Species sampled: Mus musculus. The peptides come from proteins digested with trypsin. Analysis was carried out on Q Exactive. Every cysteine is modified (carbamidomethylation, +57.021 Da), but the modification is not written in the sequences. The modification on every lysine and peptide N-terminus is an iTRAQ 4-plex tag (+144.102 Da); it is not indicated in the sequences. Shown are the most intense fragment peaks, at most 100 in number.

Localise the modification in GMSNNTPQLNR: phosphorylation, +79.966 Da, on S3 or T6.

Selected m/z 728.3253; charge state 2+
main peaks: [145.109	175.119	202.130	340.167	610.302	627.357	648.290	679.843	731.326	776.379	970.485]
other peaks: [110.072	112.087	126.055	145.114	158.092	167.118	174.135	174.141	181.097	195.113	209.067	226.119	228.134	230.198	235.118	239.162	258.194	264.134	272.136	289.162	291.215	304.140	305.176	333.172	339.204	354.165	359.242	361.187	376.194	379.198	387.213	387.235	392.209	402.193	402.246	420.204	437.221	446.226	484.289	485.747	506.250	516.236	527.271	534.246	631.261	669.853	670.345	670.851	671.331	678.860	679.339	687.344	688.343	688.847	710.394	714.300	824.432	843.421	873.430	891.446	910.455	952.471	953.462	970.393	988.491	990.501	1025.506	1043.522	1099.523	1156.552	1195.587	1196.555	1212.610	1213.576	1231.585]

Site assignment: T6 (GMSNNT[Phospho]PQLNR). Ion(s) b3 at 420.204, b4 at 534.246 and b5 at 648.290: match for T6, no match for S3.

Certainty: 90%
Labelled peaks: imm(R-NH3) = 112.087, cleaved tag = 145.109, y1-NH3 = 158.092, a1 = 174.135, y1 = 175.119, b1 = 202.130, y2-NH3 = 272.136, y2 = 289.162, a2 = 305.176, b2 = 333.172, PQL internal = 339.204, a3 = 392.209, b3-H2O = 402.193, y3 = 402.246, b3 = 420.204, a4 = 506.250, b4-H2O = 516.236, b4 = 534.246, y5 = 627.357, b5-NH3 = 631.261, b5 = 648.290, parent-H3PO4 2+ = 679.339, y6-H3PO4 = 710.394, b6-H3PO4 = 731.326, y7-H3PO4 = 824.432, y9-H3PO4 = 1025.506, y10-H3PO4 = 1156.552